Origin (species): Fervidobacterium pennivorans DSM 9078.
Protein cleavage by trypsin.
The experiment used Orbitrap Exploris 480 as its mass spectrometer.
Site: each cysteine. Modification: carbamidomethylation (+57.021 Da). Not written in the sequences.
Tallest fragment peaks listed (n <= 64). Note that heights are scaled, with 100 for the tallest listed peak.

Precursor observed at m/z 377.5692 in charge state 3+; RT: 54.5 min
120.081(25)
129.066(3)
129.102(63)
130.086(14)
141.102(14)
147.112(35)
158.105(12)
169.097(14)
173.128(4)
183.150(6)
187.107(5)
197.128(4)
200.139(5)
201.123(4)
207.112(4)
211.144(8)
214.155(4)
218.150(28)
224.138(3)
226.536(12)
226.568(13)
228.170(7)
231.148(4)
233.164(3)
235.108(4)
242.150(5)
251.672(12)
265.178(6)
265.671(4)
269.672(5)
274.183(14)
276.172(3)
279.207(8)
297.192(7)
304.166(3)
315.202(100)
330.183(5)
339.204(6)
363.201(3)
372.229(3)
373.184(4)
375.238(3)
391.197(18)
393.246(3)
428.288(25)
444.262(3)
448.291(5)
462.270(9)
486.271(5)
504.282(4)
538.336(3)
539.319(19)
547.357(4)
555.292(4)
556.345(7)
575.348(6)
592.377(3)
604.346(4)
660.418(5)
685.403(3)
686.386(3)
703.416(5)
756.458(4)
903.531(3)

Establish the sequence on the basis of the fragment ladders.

Precursor at m/z 377.5692 and 3+, hence neutral mass 1129.686 Da.

Series: y; read from: C-terminus; start: water plus a proton (19.018):
y1 147.112: +128.094 = K
y2 218.150: +71.038 = A
y3 315.202: +97.052 = P
y4 428.288: +113.086 = L/I
y5 556.345: +128.057 = Q
y7 756.458: +200.113 = possibly L/I + S, or T + V
y8 903.531: +147.073 = F
Whole peptide (MH+) minus the last y ion: 227.16 = possibly K + V

The b series goes from the N-terminus, and its starting value is a proton (1.007):
b2 228.170: +227.163 = possibly K + V
b3 375.238: +147.068 = F
b4 462.270: +87.032 = S
b5 575.348: +113.078 = L/I
b6 703.416: +128.068 = Q

Sequence with mass gaps: <227.163>FSLQLPAK. L is written for L/I.

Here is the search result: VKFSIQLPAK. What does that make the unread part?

227.163: VK, 227.163 by calculation
Total: 1129.686 Da calculated, 1129.686 Da from the precursor.

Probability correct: 99%
Interpreted peaks: 120.08: Imm-F | 129.10: y1-H2O | 130.09: y1-NH3 | 141.10: int PA-CO | 147.11: y1 | 158.11: y3++ | 169.10: int PA | 200.14: y2-H2O | 201.12: y2-NH3 | 207.11: int FS-CO | 211.14: b2-NH3 | 214.16: int IQ-CO | 218.15: y2 | 228.17: b2 | 235.11: int FS | 242.15: int IQ | 276.17: int KF | 297.19: y3-H2O | 315.20: y3 | 339.20: int QLP | 363.20: int KFS | 375.24: b3 | 428.29: y4 | 444.26: b4-H2O | 462.27: b4 | 539.32: y5-NH3 | 547.36: a5 | 556.35: y5 | 575.35: b5 | 685.40: b6-H2O | 686.39: b6-NH3 | 703.42: b6 | 756.46: y7 | 903.53: y8